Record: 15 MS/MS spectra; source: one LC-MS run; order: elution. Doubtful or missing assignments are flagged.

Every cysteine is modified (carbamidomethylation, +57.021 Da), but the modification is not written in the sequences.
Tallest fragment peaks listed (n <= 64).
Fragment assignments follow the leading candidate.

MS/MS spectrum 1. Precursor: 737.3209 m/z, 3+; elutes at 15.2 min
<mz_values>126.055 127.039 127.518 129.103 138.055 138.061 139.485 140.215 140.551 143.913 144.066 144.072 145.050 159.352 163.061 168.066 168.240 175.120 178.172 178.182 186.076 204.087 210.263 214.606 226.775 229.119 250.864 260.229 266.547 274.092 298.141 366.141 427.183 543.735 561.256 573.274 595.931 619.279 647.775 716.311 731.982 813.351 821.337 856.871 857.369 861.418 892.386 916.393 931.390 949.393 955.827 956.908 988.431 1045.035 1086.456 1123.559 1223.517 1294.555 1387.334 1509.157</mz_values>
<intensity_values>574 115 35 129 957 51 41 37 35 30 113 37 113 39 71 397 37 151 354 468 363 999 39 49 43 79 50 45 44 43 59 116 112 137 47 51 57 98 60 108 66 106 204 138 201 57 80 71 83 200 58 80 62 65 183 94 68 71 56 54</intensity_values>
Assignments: 821.34 [y7]; 857.37 [y15(2+) isotope]; 949.39 [y8]; 1086.46 [y9]; 175.12 [y1]; 856.87 [y15(2+)]; 543.74 [y9(2+)]; 427.18 [b4]; 716.31 [y12(2+)]; 813.35 [y14(2+)]; 619.28 [y5]; 931.39 [y8-H2O]; 892.39 [y16(2+)]; 956.91 [y17(2+)]; 916.39 [b9]; 1294.56 [y11]; 1223.52 [y10]; 647.78 [y11(2+)]; 298.14 [b3]; 144.07 [y2-NH3(2+)]
Candidate: (pyro)-QSVEASGHHAHHQSDNSNER (99%)
Precursor error: +5.8 ppm

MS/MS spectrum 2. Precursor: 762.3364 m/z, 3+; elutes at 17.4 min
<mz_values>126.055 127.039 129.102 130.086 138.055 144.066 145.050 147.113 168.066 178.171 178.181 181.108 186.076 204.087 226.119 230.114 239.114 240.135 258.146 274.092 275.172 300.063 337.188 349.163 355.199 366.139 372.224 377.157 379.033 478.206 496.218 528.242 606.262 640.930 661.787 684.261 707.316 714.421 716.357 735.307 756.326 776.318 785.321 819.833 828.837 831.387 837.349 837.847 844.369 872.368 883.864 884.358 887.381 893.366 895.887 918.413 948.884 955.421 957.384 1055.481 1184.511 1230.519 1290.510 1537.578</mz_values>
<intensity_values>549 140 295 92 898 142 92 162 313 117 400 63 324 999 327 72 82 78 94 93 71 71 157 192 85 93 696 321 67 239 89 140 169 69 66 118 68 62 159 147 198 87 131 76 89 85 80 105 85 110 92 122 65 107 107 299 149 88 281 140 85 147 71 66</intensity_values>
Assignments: 372.22 [y3]; 226.12 [internal PQ]; 377.16 [b3]; 918.41 [y8]; 129.10 [y1-H2O]; 957.38 [b16(2+)]; 478.21 [b4]; 756.33 [prec-H2O(3+)]; 349.16 [a3]; 606.26 [b5]; 147.11 [y1]; 716.36 [y6]; 948.88 [b16-NH3(2+)]; 1230.52 [b10]; 735.31 [b6]; 528.24 [y9(2+)]; 1055.48 [y9]; 785.32 [b13(2+)]; 884.36 [b15-NH3(2+)]; 872.37 [b7]; 895.89 [y15-NH3(2+)]; 258.15 [y2-NH3]; 130.09 [y1-NH3]; 883.86 [b15-H2O(2+)]; 496.22 [internal HTQE]; 828.84 [b14(2+)]; 776.32 [b13-H2O(2+)]; 355.20 [y3-NH3]; 831.39 [y7]; 844.37 [a7]; 1184.51 [y10]; 239.11 [internal HT]; 819.83 [b14-H2O(2+)]; 230.11 [internal TQ]; 275.17 [y2]; 707.32 [y12(2+)]
Candidate: (pyro)-QQHTQEHTQEHSDSQEPQK (99%)
Precursor error: +5.8 ppm

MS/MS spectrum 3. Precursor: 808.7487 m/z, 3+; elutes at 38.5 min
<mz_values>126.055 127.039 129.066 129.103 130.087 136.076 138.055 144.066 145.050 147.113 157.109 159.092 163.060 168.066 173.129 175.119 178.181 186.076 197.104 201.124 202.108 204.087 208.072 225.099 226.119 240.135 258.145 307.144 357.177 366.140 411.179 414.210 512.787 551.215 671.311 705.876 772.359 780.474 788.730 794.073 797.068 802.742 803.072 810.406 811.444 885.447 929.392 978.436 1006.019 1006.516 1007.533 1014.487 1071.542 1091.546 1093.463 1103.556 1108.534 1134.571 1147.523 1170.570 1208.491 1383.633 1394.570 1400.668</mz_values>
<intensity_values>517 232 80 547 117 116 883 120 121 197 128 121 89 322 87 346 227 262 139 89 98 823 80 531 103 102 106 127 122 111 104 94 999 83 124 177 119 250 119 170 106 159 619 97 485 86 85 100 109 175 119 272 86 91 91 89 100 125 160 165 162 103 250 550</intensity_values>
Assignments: 512.79 [y9(2+)]; 803.07 [prec-NH3(3+)]; 1400.67 [b13]; 811.44 [y7]; 175.12 [y1]; 1014.49 [b9]; 705.88 [y13(2+)]; 1006.52 [b19(2+)]; 802.74 [prec-H2O(3+)]; 157.11 [y1-H2O]; 1134.57 [y21(2+)]; 671.31 [b6]; 772.36 [b7]; 1007.53 [y9-NH3]; 1006.02 [y19(2+)]; 1383.63 [b13-NH3]; 414.21 [b3]; 885.45 [b8]
Candidate: RQEGAETLELSADGRPVTTHTR (90%)
Precursor error: +3.7 ppm

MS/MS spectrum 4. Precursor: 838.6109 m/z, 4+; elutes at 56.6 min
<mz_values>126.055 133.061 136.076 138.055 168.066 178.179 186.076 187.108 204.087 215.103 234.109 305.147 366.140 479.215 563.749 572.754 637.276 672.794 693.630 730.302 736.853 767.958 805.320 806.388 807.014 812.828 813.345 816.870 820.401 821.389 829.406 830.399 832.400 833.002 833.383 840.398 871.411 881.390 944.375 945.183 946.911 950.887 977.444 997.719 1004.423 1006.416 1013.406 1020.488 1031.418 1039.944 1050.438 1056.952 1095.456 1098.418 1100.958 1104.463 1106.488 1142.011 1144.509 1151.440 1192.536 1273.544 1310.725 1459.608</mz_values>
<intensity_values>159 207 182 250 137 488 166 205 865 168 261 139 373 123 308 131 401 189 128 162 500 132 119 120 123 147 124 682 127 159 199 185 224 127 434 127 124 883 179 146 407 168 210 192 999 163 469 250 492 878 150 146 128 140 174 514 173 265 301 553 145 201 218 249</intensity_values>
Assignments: 1004.42 [y17(2+)]; 881.39 [y15(2+)]; 1039.94 [y18(2+)]; 816.87 [y14(2+)]; 1104.46 [y19(2+)]; 736.85 [y13(2+)]; 1031.42 [b10]; 1013.41 [b10-H2O]; 946.91 [y16(2+)]; 1144.51 [b11]; 1459.61 [b14]; 977.44 [y9]; 187.11 [internal DV-CO]; 1273.54 [b12]; 215.10 [internal DV]; 1095.46 [y19-H2O(2+)]; 693.63 [y18(3+)]
Candidate: VPTEEEDGSSLEADMECPNQRPTESSDVDK (85%); PVTEEEDGSSLEADMECPNQRPTESSDVDK (5%)
Precursor error: +3.2 ppm

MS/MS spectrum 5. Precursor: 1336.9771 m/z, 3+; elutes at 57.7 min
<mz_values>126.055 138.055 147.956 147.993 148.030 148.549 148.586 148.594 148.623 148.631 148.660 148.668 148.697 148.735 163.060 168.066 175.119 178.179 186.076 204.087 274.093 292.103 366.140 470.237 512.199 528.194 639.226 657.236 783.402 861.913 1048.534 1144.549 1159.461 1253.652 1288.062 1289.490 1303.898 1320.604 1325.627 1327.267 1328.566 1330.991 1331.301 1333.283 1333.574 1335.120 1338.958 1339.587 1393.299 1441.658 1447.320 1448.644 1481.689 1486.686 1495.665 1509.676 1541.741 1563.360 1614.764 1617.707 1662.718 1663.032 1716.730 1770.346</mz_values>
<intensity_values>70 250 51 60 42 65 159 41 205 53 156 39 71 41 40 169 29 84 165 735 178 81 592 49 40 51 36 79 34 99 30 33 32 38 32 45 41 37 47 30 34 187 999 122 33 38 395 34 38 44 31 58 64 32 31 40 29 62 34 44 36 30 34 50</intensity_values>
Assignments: 1331.30 [prec-NH3(3+)]; 861.91 [y16(2+)]; 1481.69 [y29(2+)]; 1770.35 [y34(2+)]; 470.24 [b5]; 175.12 [y1]
Candidate: QAAAQPHTEIPEGITAEEAGIGDTPNQEDQAAGHVTQAR (60%)

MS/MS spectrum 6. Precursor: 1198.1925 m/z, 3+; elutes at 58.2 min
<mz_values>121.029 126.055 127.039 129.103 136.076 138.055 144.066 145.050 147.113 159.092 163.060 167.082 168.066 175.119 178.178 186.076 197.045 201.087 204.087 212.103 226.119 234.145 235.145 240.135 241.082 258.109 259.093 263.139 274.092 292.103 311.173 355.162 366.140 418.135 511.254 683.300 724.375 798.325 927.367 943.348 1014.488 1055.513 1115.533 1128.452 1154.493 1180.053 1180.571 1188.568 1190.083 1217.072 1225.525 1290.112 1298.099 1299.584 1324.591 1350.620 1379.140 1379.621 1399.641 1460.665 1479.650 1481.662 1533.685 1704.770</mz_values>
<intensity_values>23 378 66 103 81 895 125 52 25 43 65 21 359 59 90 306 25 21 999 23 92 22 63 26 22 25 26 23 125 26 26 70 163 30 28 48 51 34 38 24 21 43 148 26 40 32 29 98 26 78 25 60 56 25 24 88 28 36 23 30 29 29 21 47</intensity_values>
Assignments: 129.10 [y1-H2O]; 1350.62 [y12]; 136.08 [immonium Y]; 235.15 [a2]; 683.30 [y6]; 1704.77 [y15]; 1154.49 [y10]; 927.37 [y8]; 798.33 [y7]; 1479.65 [y13]; 511.25 [y4]; 147.11 [y1]; 1225.53 [b11]; 1324.59 [b12]; 263.14 [b2]; 234.15 [y2]
Candidate: YVSSDGTEKEEVTMQGM(ox)PQEPVNIEDGDNYSK (50%); YVSSDGTEKEEVTM(ox)QGMPQEPVNIEDGDNYSK (40%)

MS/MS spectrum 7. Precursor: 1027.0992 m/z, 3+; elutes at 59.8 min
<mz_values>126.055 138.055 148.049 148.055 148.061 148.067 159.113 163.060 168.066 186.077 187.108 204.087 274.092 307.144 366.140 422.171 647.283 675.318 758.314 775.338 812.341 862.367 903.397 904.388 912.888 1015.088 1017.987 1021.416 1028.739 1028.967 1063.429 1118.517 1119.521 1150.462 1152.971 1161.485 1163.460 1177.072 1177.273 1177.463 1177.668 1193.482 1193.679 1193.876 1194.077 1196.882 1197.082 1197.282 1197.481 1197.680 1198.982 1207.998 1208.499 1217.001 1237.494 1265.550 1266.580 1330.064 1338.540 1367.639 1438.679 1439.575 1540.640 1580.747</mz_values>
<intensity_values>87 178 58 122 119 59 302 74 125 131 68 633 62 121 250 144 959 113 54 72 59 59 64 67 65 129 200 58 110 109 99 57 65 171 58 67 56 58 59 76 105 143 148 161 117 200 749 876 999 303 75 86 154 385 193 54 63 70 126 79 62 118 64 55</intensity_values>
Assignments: 647.28 [y6]; 1217.00 [b21(2+)]; 1237.49 [y11]; 1150.46 [y10]; 1208.50 [b21-H2O(2+) isotope]; 422.17 [y3]; 1338.54 [y12]; 307.14 [y2]; 1063.43 [y9]; 1208.00 [b21-H2O(2+)]; 775.34 [y7]; 912.89 [b16-H2O(2+)]; 1540.64 [y14]; 903.40 [y8]; 862.37 [b15-H2O(2+)]; 812.34 [y15-H2O(2+)]; 1152.97 [b20(2+)]; 1021.42 [prec-NH3(3+)]; 758.31 [y7-NH3]
Candidate: WFVHDFSTEDSSTTTTSSCQQPGADCK (90%)
Precursor error: +4.9 ppm

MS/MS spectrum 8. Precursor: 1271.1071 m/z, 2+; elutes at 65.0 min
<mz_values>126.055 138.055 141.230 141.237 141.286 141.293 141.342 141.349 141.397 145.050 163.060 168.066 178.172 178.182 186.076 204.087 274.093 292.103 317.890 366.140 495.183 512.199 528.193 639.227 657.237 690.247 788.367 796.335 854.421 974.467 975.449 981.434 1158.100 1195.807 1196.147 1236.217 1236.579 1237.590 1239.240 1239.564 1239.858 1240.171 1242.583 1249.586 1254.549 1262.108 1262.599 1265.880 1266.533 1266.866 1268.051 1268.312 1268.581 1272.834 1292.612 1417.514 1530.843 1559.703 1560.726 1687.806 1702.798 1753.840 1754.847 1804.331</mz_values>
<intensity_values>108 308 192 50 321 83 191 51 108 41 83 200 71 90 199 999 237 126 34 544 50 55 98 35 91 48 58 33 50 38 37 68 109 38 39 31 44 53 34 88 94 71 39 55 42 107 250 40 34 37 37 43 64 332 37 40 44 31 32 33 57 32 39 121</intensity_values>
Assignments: 1262.60 [prec-NH3(2+)]; 1262.11 [prec-H2O(2+)]; 788.37 [y7]; 1249.59 [y11]; 854.42 [b8]; 1754.85 [b15 isotope]; 974.47 [y9]; 1292.61 [b11]; 1753.84 [b15]
Candidate: LACTHTGIQFYQFSVGNQQEGR (60%)

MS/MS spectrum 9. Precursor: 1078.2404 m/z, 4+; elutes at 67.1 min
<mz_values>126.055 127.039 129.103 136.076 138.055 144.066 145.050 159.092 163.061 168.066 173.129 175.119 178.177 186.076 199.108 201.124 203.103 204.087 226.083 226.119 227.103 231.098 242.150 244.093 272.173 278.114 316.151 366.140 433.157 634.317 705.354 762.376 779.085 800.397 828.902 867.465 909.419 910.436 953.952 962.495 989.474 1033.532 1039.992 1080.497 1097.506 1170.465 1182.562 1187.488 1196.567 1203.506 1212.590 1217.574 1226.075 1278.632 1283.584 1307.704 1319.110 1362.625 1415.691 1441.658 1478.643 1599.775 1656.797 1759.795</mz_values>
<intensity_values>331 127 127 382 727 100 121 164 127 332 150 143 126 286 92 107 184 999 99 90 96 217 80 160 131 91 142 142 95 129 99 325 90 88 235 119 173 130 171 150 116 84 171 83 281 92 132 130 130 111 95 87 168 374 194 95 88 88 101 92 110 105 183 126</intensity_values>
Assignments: 136.08 [immonium Y]; 1278.63 [y14]; 762.38 [y8]; 1097.51 [y23(2+)]; 828.90 [y18(2+)]; 231.10 [b2]; 1283.58 [y27(2+)]; 203.10 [a2]; 1656.80 [y18]; 953.95 [y20(2+)]; 1039.99 [y22(2+)]; 1226.08 [y26(2+)]; 173.13 [internal SL-CO]; 962.50 [y10]; 175.12 [y1]; 316.15 [internal SDL]; 1182.56 [y25(2+)]; 272.17 [y2]; 1187.49 [b10]; 910.44 [y19(2+)]; 634.32 [y6]; 989.47 [y21(2+)]; 201.12 [internal SL]; 1599.78 [y17]; 1415.69 [y15]; 705.35 [y7]; 433.16 [b4]; 1441.66 [y31(2+)]; 1170.47 [b10-NH3]; 278.11 [internal YN]; 1362.63 [y29(2+)]; 1319.11 [y28(2+)]; 800.40 [y17(2+)]; 1033.53 [y11]; 242.15 [internal LQ]
Candidate: TESDLNSYNYLQGTSADSGIDTASYGPSHGSTASLGASTSSPR (90%)
Precursor error: +3.7 ppm

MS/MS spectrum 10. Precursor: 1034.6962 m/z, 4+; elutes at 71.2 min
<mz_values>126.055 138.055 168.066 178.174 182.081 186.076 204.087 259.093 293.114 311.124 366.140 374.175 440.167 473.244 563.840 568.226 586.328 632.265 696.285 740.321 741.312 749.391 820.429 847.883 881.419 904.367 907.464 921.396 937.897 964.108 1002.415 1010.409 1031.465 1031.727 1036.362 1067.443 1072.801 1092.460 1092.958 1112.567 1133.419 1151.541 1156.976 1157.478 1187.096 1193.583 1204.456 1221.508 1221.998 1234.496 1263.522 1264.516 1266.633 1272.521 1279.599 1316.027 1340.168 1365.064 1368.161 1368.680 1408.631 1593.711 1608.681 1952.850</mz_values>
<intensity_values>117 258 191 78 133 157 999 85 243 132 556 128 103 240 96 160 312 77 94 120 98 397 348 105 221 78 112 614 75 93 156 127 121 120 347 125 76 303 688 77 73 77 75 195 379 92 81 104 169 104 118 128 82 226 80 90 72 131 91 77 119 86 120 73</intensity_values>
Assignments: 1092.96 [y18(2+) isotope]; 921.40 [y7]; 749.39 [b6]; 820.43 [b7]; 586.33 [b5]; 1092.46 [y18(2+)]; 293.11 [y2-H2O]; 473.24 [b4]; 1157.48 [y19(2+) isotope]; 568.23 [y4]; 182.08 [y1]; 311.12 [y2]; 374.18 [b3]; 740.32 [internal PQQQEE]; 1408.63 [b12]; 1263.52 [y21-NH3(2+)]; 907.46 [b8]; 1221.51 [y20(2+)]; 440.17 [y3]; 696.29 [y5]; 1593.71 [b14]; 1279.60 [b11]; 904.37 [y7-NH3]; 1151.54 [b10]; 1156.98 [y19(2+)]; 1952.85 [b17]
Candidate: LMEVLYASDEQEGQTEEPEAEEQAHDQQPQQQEEY (99%)
Precursor error: +3.9 ppm

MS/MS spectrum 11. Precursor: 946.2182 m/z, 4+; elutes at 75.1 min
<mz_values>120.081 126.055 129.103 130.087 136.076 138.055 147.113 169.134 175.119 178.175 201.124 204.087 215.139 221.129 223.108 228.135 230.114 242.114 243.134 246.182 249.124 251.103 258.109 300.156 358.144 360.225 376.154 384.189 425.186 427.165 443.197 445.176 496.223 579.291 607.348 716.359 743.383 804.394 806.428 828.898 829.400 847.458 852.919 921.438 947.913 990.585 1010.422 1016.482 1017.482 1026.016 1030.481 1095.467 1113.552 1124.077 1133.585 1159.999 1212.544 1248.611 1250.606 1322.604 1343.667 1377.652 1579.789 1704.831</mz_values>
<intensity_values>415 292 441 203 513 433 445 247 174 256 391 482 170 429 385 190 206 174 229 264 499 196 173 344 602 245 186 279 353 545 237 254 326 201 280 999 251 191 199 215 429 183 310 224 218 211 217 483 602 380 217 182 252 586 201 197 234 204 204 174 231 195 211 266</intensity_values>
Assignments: 716.36 [y7]; 1124.08 [y21(2+)]; 249.12 [b2]; 147.11 [y1]; 129.10 [y1-H2O]; 221.13 [a2]; 120.08 [immonium F]; 1026.02 [y19(2+)]; 1343.67 [y12]; 1579.79 [y14]; 130.09 [y1-NH3]
Candidate: TFVQTQSAQGSGVEDPVGEVSVHVELFTHPGTGEQK (60%)
Probably co-isolated: EVM(ox)SVSYASTNLEWLHGCPPPYHTFEEPTYVK (4+, m/z 946.94): 246.18 [y2]; 376.15 [b3]; 607.35 [y5]; 1113.55 [y9]; 1250.61 [y10]; 1704.83 [y14]

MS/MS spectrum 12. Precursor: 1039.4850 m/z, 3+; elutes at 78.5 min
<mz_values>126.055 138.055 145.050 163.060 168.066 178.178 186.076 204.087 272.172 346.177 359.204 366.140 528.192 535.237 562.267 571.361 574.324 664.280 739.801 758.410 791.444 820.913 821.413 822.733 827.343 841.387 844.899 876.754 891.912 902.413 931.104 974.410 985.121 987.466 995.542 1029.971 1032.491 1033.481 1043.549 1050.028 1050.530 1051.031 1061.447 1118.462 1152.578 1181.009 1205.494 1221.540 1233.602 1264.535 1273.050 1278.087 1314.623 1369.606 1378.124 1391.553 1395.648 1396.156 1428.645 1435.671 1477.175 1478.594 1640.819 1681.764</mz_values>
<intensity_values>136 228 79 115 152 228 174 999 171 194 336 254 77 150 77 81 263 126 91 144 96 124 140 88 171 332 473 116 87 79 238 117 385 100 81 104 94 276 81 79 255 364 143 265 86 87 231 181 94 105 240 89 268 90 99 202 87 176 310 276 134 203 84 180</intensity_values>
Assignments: 359.20 [y3]; 841.39 [y15(2+)]; 1033.48 [prec-H2O(3+)]; 1435.67 [b13]; 1681.76 [y15]; 272.17 [y2]; 1061.45 [b19(2+)]; 1264.54 [b23-H2O(2+)]; 791.44 [y7]; 891.91 [y16(2+)]; 571.36 [y5]; 1043.55 [b10]; 995.54 [y9]
Candidate: RGSNVSLTLDMCTPGCNEEGFGYLVSPR (90%)
Precursor error: +5.5 ppm
Probably co-isolated: YTVPLPSPVQDSENLSGESGSFYEGTDDK (3+, m/z 1040.15): 535.24 [y5]; 574.32 [b5]; 664.28 [y6]; 758.41 [b7]; 827.34 [y7]; 974.41 [y8]; 1118.46 [y10]; 1205.49 [y11]; 1478.59 [y14]; 1640.82 [b15]

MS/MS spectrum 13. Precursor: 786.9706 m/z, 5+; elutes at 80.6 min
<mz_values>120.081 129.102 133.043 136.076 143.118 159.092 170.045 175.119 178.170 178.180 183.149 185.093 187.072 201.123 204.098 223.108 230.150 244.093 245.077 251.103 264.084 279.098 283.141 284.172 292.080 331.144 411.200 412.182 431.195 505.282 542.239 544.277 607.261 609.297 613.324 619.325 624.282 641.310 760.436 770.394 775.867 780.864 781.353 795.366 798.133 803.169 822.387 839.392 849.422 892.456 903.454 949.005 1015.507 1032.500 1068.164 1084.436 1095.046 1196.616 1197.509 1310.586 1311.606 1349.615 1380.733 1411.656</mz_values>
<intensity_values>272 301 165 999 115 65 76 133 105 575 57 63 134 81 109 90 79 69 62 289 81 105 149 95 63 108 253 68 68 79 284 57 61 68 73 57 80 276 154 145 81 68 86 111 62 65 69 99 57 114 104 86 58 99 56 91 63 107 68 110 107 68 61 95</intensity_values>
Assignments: 136.08 [immonium Y]; 251.10 [a2]; 120.08 [immonium F]; 187.07 [y2-NH3]; 204.10 [y2]; 279.10 [b2]; 1411.66 [b12]; 1084.44 [b9]; 1197.51 [b10]; 431.20 [internal PGEF]; 159.09 [immonium W]; 544.28 [internal PGEFI]
Candidate: DYFGAHTYELLTKPGEFIHTNWTGHGGSVSSSSYNA (60%)

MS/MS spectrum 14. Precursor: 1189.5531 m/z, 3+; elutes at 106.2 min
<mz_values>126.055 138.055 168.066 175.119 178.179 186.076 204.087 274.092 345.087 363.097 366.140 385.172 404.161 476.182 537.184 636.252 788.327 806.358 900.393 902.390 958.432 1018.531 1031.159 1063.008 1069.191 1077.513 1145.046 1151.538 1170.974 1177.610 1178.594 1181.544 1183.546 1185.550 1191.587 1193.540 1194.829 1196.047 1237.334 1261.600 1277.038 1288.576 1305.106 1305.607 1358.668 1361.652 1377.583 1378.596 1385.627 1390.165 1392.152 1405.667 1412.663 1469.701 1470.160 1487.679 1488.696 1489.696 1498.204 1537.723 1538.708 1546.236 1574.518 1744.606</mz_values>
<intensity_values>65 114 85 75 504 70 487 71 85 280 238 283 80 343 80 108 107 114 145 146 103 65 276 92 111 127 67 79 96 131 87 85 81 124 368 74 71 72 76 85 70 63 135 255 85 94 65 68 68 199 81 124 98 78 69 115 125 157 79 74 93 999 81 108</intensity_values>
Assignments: 1546.24 [y27(2+)]; 476.18 [b4]; 363.10 [b3]; 1305.61 [y22(2+) isotope]; 1390.17 [y24(2+)]; 1305.11 [y22(2+)]; 1488.70 [y26-H2O(2+)]; 788.33 [b7]; 958.43 [b9]; 1361.65 [y23(2+)]; 1063.01 [y18(2+)]; 1261.60 [y21(2+)]; 345.09 [b3-H2O]; 1183.55 [prec-H2O(3+)]; 175.12 [y1]; 1537.72 [y27-NH3(2+)]; 1378.60 [y11 isotope]; 1377.58 [y11]
Candidate: DSCLPSQGLSFSYGDILHVINASDDEWWQAR (90%)
Precursor error: +4.7 ppm

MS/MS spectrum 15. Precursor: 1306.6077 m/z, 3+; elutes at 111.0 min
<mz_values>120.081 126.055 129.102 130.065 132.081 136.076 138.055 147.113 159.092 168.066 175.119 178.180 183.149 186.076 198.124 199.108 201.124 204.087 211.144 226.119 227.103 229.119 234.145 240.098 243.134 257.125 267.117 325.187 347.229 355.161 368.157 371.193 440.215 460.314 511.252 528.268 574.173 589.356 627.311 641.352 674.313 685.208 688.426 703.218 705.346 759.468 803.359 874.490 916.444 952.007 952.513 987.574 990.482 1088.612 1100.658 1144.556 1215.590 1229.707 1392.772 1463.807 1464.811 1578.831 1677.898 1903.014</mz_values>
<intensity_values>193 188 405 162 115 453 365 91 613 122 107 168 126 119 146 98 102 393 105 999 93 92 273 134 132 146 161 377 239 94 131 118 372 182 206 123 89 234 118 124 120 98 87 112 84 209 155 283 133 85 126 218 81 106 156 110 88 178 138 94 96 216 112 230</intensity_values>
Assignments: 136.08 [immonium Y]; 129.10 [y1-H2O]; 325.19 [internal VPQ]; 440.22 [internal PQVD]; 874.49 [y8]; 234.15 [y2]; 347.23 [y3]; 589.36 [y5]; 1903.01 [y17]; 987.57 [y9]; 1578.83 [y14]; 759.47 [y7]; 511.25 [internal PQVDA]; 460.31 [y4]; 1229.71 [y11]; 1100.66 [y10]; 1392.77 [y12]; 243.13 [b2]; 952.51 [y17(2+) isotope]; 674.31 [internal PQVDAY]; 371.19 [b3]; 627.31 [b5]; 1677.90 [y15]; 1464.81 [y13 isotope]; 1463.81 [y13]; 147.11 [y1]; 688.43 [y6]; 952.01 [y17(2+)]
Candidate: LEQQQSAGGDAEGGGDDGDEVPQVDAYELLDAVEILSK (99%)
Precursor error: +1.0 ppm

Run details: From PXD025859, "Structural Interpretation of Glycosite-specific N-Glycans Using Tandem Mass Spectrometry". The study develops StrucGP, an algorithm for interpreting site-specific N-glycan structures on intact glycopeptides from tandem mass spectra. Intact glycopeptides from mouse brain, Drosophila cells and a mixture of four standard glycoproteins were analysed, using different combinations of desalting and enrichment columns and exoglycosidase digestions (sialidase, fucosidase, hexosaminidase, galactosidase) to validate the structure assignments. Experimental condition: organism: Mus musculus; material: brain; treatment: untreated; extract: MAX glycopeptide enrichment. Enzyme used for proteolysis: trypsin. The spectra come from Orbitrap Fusion Lumos, and fragmentation was by HCD.